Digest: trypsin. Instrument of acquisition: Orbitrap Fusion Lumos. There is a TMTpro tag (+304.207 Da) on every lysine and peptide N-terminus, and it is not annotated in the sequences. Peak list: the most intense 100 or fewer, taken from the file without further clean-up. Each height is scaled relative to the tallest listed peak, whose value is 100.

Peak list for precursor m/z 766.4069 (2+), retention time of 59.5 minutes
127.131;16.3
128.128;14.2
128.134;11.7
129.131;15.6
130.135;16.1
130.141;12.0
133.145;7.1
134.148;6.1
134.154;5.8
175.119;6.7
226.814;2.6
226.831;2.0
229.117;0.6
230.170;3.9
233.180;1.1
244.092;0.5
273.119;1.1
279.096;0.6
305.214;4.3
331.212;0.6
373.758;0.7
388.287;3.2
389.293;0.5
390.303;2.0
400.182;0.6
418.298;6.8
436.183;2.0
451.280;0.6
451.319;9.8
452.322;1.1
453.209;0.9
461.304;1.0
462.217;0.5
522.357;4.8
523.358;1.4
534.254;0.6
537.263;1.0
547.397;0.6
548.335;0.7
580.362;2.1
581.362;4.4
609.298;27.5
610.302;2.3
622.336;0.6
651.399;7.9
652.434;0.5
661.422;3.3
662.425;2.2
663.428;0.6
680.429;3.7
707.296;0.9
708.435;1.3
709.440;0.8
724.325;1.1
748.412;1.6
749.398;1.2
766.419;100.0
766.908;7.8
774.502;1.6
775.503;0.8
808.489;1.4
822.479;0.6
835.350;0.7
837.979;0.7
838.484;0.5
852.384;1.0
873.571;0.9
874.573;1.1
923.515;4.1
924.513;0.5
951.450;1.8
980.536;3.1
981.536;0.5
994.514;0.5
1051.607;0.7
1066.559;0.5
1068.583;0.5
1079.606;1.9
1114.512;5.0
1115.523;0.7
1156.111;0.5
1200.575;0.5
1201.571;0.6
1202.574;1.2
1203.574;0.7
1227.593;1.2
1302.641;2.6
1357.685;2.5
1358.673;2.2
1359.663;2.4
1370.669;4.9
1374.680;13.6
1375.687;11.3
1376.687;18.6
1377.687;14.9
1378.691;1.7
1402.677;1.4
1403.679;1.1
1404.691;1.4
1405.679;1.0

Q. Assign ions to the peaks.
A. 127.131 (tag reporter), 128.128 (tag reporter), 128.134 (tag reporter), 129.131 (tag reporter), 130.135 (tag reporter), 130.141 (tag reporter), 133.145 (tag reporter), 134.148 (tag reporter), 134.154 (tag reporter), 175.119 (y1), 273.119 (y2-NH3), 305.214 (tag ion), 390.303 (a1), 400.182 (VQDG internal), 418.298 (b1), 436.183 (y3-NH3), 453.209 (y3), 581.362 (b2), 609.298 (y5), 610.302 (y5+i), 652.434 (a3), 680.429 (b3), 707.296 (y6-NH3), 724.325 (y6), 808.489 (b4), 835.350 (y7-NH3), 852.384 (y7), 923.515 (b5), 924.513 (b5+i), 951.450 (y8), 980.536 (b6), 981.536 (b6+i), 1051.607 (a7), 1079.606 (b7), 1114.512 (y9), 1115.523 (y9+i), 1357.685 (b9)

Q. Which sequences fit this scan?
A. LYVQDGVYDR (confidence 99%)